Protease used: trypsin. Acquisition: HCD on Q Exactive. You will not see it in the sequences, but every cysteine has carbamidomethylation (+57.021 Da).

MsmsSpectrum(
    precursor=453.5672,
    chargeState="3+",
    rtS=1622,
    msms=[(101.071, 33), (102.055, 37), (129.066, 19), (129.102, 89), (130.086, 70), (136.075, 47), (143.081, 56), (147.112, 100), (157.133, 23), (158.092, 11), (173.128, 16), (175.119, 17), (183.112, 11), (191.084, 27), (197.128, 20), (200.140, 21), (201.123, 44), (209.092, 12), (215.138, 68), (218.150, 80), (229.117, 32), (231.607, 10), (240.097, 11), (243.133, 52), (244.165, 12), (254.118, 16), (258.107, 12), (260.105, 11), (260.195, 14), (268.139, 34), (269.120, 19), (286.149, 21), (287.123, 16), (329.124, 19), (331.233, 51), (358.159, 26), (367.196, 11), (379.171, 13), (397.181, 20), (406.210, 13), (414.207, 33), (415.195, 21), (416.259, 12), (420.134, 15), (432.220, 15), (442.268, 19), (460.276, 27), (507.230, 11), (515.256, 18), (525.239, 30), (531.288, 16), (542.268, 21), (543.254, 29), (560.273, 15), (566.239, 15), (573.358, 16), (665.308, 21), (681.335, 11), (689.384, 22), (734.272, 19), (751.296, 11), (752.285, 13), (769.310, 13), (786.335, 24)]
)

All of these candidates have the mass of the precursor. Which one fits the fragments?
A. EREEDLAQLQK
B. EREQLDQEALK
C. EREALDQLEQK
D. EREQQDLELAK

Candidate D: EREQQDLELAK.

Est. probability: 99%
Interpreted peaks: 147.112 y_1, 129.102 y_1-18, 218.150 y_2, 130.086 y_1-17, 331.233 y_3, 201.123 y_2-17, 102.055 a_1, 268.139 b_2-18, 414.207 internal-REQ, 101.071 imm(Q), 525.239 b_4-18, 543.254 b_4, 460.276 y_4, 358.159 internal-DLE, 786.335 b_6, 286.149 b_2, 200.140 y_2-18, 415.195 b_3, 542.268 internal-REQQ, 397.181 b_3-18, 442.268 y_4-18, 269.120 b_2-17, 515.256 a_4, 573.358 y_5, 769.310 b_6-17